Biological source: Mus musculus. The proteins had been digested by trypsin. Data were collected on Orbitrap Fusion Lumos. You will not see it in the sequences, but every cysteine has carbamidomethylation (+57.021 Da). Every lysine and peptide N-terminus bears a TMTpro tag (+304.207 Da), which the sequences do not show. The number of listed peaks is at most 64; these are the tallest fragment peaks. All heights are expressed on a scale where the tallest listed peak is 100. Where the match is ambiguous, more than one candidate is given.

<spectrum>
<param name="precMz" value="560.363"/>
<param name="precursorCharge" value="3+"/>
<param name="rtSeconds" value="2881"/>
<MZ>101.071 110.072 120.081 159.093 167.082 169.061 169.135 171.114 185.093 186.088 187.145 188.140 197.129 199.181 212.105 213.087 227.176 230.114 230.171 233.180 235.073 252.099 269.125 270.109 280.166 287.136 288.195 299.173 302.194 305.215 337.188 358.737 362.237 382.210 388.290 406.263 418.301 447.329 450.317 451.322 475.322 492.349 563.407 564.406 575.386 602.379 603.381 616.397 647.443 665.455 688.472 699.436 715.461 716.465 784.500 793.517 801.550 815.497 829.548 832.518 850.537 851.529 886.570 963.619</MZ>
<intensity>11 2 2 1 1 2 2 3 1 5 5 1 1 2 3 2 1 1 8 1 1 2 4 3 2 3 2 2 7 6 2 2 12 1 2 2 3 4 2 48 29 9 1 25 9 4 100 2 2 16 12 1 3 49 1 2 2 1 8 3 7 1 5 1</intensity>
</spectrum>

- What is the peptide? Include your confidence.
  GLQILGQTLK, 99%

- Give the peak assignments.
  101.07 = imm. Q | 171.11 = internal LG | 186.09 = internal GQ | 199.18 = internal IL-CO | 212.11 = internal QT-H2O | 227.18 = internal IL | 230.11 = internal QT | 269.13 = internal GQT-H2O | 287.14 = internal GQT | 299.17 = internal LGQ | 305.22 = intact tag | 362.24 = b1+ | 447.33 = a2+ | 451.32 = y1+ | 475.32 = b2+ | 564.41 = y2+ | 575.39 = a3+ | 603.38 = b3+ | 647.44 = y3-H2O+ | 665.46 = y3+ | 688.47 = a4+ | 699.44 = b4-NH3+ | 716.47 = b4+ | 793.52 = y4+ | 801.55 = a5+ | 829.55 = b5+ | 832.52 = y5-H2O+ | 850.54 = y5+ | 886.57 = b6+ | 963.62 = y6+